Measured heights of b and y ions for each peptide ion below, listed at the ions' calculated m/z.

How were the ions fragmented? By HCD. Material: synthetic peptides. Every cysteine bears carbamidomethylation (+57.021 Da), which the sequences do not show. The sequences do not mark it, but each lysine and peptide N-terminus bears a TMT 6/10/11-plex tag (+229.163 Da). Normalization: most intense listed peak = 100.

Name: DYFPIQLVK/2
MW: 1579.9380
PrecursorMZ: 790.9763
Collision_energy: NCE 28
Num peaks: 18
345.197 31 b1
376.276 49 y1
463.815 5 y6^2
475.344 18 y2
508.260 36 b2
537.350 6 y7^2
588.428 19 y3
655.329 94 b3
716.487 20 y4
752.382 3 b4
829.571 4 y5
865.466 11 b5
926.624 100 y6
993.524 15 b6
1073.692 19 y7
1106.608 13 b7
1205.677 20 b8
1236.755 18 y8

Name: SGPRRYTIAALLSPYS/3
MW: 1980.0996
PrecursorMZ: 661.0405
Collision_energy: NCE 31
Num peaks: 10
106.050 3 y1
269.113 6 y2
366.166 35 y3
453.198 9 y4
616.359 3 b9^2
651.878 5 b10^2
708.420 21 b11^2
764.962 29 b12^2
808.478 100 b13^2
938.536 5 b15^2

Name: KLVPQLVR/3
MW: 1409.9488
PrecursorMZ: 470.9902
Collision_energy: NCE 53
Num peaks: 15
175.119 87 y1
274.187 11 y2
294.218 80 b1^2
350.760 100 b2^2
387.271 9 y3
400.294 79 b3^2
448.820 2 b4^2
512.850 3 b5^2
515.330 3 y4
587.428 23 b1
612.383 25 y5
700.512 8 b2
711.451 5 y6
799.581 4 b3
824.535 3 y7

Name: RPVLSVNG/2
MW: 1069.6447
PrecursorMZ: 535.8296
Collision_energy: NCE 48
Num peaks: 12
190.082 46 y2
289.151 3 y3
348.242 38 b4^2
386.271 78 b1
391.758 100 b5^2
441.292 12 b6^2
483.324 8 b2
498.314 6 b7^2
582.393 25 b3
685.388 1 y7
695.477 19 b4
782.509 36 b5

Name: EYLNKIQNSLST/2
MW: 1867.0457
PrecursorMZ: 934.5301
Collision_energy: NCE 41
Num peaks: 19
120.066 3 y1
207.098 5 y2
359.213 100 b1
522.276 80 b2
610.376 33 b6^2
617.354 1 y9^2
635.360 45 b3
673.896 2 y10^2
674.405 41 b7^2
731.427 49 b8^2
749.403 50 b4
774.943 24 b9^2
831.485 4 b10^2
875.001 2 b11^2
1106.661 10 b5
1119.657 5 y8
1219.745 3 b6
1233.700 4 y9
1347.804 5 b7

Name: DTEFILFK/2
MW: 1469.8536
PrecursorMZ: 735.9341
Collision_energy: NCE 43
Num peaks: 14
345.197 82 b1
376.276 67 y1
446.245 24 b2
523.344 50 y2
575.287 94 b3
636.428 36 y3
722.356 100 b4
749.512 12 y4
835.440 51 b5
896.581 8 y5
948.524 21 b6
1025.623 2 y6
1095.592 2 b7
1126.671 2 y7

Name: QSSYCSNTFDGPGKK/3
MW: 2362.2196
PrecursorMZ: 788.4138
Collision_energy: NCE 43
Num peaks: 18
120.081 27 imm. F
358.229 85 b1
367.270 3 y2^2
376.276 60 y1
444.308 18 y4^2
445.261 45 b2
472.818 100 y5^2
532.293 75 b3
603.866 4 y7^2
695.356 37 b4
855.387 23 b5
887.608 14 y4
942.419 12 b6
944.629 33 y5
1056.462 15 b7
1059.656 6 y6
1206.725 3 y7
1419.605 5 b10

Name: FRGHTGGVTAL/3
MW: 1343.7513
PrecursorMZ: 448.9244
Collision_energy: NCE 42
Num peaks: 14
132.102 42 y1
203.139 12 y2
364.214 6 b4^2
377.239 2 b1
414.738 3 b5^2
443.248 23 b6^2
471.759 100 b7^2
521.293 17 b8^2
533.340 3 b2
571.817 4 b9^2
590.361 2 b3
727.420 2 b4
885.489 1 b6
942.511 6 b7

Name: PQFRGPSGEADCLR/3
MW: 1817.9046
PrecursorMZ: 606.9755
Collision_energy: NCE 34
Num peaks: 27
175.119 41 y1
288.203 6 y2
379.729 27 b4^2
408.240 7 b5^2
448.234 65 y3
455.282 14 b2
456.766 2 b6^2
500.282 4 b7^2
502.727 8 y9^2
528.793 4 b8^2
531.238 3 y10^2
563.261 6 y4
593.314 28 b9^2
602.350 12 b3
609.288 2 y11^2
628.833 10 b10^2
634.298 20 y5
682.822 3 y12^2
686.346 100 b11^2
746.852 3 y13^2
763.340 4 y6
766.362 30 b12^2
820.362 13 y7
822.904 16 b13^2
907.394 9 y8
1004.447 6 y9
1061.468 11 y10

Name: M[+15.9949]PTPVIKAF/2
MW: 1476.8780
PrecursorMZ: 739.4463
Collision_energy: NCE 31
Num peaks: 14
377.206 48 b1
452.297 5 y6^2
474.258 1 b2
551.347 2 y8^2
575.306 9 b3
594.381 17 y3
621.388 13 b7^2
656.907 12 b8^2
771.427 3 b5
884.511 4 b6
903.586 57 y6
1004.634 6 y7
1101.687 100 y8
1241.769 1 b7

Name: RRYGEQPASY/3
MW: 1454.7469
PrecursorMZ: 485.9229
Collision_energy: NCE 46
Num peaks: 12
182.081 47 y1
269.113 12 y2
271.690 4 b2^2
381.732 10 b4^2
386.271 4 b1
446.254 100 b5^2
510.283 39 b6^2
558.809 10 b7^2
594.328 2 b8^2
762.457 2 b4
891.500 5 b5
1019.558 1 b6

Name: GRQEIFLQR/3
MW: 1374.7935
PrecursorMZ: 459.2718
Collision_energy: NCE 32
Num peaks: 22
175.119 59 y1
222.150 22 b2^2
282.169 2 y4^2
286.179 4 b3^2
287.192 4 b1
303.178 13 y2
350.701 45 b4^2
407.243 25 b5^2
416.262 29 y3
443.293 10 b2
480.777 90 b6^2
537.319 60 b7^2
545.312 3 y8^2
563.330 100 y4
601.348 44 b8^2
676.414 49 y5
700.394 3 b4
805.457 17 y6
813.478 6 b5
933.515 20 y7
960.546 15 b6
1073.630 5 b7

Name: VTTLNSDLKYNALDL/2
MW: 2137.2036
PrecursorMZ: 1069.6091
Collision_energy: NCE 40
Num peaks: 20
132.102 1 y1
247.129 2 y2
329.239 100 b1
430.286 59 b2
531.334 58 b3
644.418 30 b4
715.935 29 b9^2
758.461 25 b5
797.466 9 b10^2
845.493 10 b6
854.488 31 b11^2
854.970 17 y13^2
890.006 7 b12^2
960.520 64 b7
1004.062 4 b14^2
1065.614 9 y7
1073.604 14 b8
1178.698 8 y8
1380.757 4 y10
1494.800 2 y11

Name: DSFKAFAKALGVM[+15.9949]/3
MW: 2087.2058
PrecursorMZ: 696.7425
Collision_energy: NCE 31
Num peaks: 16
166.053 100 y1
265.122 18 y2
322.143 14 y3
345.197 55 b1
435.227 9 y4
468.781 50 b4^2
504.300 50 b5^2
577.834 50 b6^2
613.353 36 b7^2
791.982 45 b8^2
827.500 32 b9^2
872.515 27 y12^2
884.042 50 b10^2
912.553 41 b11^2
934.559 91 y7
962.087 36 b12^2